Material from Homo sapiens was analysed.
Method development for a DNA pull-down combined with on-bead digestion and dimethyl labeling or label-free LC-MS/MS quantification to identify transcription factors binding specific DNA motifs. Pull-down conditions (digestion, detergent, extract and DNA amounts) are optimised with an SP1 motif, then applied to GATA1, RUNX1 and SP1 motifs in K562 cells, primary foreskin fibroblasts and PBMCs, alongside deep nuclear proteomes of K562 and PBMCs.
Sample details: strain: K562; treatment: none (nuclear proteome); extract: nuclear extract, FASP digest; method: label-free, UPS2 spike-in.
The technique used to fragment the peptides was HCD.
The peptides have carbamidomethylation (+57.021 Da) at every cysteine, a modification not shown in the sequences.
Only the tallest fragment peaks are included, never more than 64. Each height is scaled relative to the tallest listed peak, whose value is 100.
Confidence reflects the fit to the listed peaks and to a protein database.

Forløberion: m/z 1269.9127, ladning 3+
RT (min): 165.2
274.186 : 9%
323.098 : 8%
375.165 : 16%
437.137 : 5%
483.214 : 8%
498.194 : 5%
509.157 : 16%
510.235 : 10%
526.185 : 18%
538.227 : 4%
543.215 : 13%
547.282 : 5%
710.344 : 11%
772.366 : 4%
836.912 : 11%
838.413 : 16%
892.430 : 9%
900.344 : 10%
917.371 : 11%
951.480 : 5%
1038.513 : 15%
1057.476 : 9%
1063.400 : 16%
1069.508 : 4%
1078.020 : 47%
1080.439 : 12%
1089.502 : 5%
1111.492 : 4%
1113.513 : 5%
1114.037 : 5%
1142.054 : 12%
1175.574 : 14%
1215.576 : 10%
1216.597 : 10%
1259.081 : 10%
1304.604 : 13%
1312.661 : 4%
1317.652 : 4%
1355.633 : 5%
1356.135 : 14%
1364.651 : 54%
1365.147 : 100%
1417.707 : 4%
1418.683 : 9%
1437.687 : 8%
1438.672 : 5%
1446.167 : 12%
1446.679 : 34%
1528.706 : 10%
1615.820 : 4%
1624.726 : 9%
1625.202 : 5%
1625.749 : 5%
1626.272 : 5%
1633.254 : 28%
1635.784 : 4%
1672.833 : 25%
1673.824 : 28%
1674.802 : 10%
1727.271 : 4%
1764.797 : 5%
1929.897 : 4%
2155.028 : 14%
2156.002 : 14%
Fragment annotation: 274.186 is y2 +VR | 547.282 is y5 +SGE | 710.344 is y6 +Y | 838.413 is y7 +Q | 951.480 is y8 +I | 1038.513 is y9 +S | 1175.574 is y10 +H | 1304.604 is y11 +E | 1417.707 is y12 +L | 1672.833 is y15 +PSA | 836.912 is y15 2+ | 2155.028 is y19 | 1078.020 is y19 2+ | 1142.054 is y21 2+ +GA | 1215.576 is y22 2+ +F | 1259.081 is y23 2+ +S | 1364.651 is y25 2+ +PN | 1446.167 is y26 2+ +Y | 1633.254 is y29 2+ +PNY | 543.215 is b6 | 917.371 is b9 +PNY | 1080.439 is b10 +Y | 892.430 is y16-NH3 2+ | 1069.508 is y19-NH3 2+ | 1355.633 is y25-H2O 2+ | 1356.135 is y25-NH3 2+ | 1437.687 is y26-NH3 2+ | 1624.726 is y29-NH3 2+ | 526.185 is b6-NH3 | 900.344 is b9-NH3 | 1063.400 is b10-NH3 | 375.165 is int. PNY | 538.227 is int. PNYY | 1365.147 is y25 2+ isotope | 1446.679 is y26 2+ isotope | 1673.824 is y15 isotope
Suggested sequence: DNQGGAPNYYPNSFGAPEQQPSALEHSIQYSGEVR
Match confidence: firm
Mods: none
Theoretical neutral mass: 3806.7197 Da
Error: -0.9 ppm
Species: Homo sapiens
Residues the ladder does not order: D1-A6, P7-Y9, P11-N12, G15-A16, P17-Q20, P21-A23, S31-E33, V34-R35